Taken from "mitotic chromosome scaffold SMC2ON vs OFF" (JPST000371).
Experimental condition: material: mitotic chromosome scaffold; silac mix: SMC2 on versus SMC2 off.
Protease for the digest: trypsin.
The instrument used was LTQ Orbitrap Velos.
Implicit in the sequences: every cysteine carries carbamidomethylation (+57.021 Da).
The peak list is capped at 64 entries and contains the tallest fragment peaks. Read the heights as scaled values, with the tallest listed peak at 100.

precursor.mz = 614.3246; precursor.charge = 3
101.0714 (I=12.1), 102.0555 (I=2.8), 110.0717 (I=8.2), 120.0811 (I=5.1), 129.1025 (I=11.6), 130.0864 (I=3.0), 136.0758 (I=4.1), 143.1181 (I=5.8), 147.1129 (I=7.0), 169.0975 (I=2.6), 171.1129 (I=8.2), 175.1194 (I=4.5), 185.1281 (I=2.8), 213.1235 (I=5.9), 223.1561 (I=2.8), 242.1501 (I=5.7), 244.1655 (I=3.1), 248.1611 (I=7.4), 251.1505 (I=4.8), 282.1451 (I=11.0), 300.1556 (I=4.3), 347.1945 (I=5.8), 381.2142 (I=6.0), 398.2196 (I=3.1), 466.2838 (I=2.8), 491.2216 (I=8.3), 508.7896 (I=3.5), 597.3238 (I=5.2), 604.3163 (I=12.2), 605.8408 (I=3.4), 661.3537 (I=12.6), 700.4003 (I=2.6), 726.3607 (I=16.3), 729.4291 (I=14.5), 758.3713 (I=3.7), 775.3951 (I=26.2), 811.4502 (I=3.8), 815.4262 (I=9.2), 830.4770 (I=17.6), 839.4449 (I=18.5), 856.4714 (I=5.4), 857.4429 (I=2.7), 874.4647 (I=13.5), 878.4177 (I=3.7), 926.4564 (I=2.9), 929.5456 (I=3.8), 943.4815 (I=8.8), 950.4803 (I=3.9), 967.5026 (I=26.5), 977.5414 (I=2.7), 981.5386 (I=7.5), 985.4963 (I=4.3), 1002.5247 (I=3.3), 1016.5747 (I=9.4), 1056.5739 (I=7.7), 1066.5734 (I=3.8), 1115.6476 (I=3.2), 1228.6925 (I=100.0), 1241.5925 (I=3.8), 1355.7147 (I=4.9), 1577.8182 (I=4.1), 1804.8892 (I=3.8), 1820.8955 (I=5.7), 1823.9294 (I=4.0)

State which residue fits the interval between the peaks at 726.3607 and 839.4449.
Here the gap is 113.0842, a match for leucine or isoleucine (L/I) with its residue mass of 113.0841.

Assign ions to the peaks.
* 101.0714 = imm(Q)
* 102.0555 = imm(E)
* 110.0717 = imm(H)
* 129.1025 = y1-H2O
* 130.0864 = y1-NH3
* 147.1129 = y1
* 282.1451 = VAE-H2O internal
* 300.1556 = VAE internal
* 347.1945 = y3
* 597.3238 = b5
* 661.3537 = y7
* 726.3607 = b6
* 758.3713 = y8-NH3
* 775.3951 = y8
* 811.4502 = a7
* 839.4449 = b7
* 857.4429 = y9-NH3
* 874.4647 = y9
* 950.4803 = b8-NH3
* 967.5026 = b8
* 985.4963 = y10-NH3
* 1002.5247 = y10
* 1066.5734 = b9

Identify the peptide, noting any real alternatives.
KSHLMEIQVNGGTVAEK (0.99)

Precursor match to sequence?
Computed m/z 614.3244, giving +0.4 ppm error.

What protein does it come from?
Large ribosomal subunit protein uL3 (RCJMB04_14e22, Q5ZJZ2), residues 177 to 193 (other genes whose proteins hold it: 1).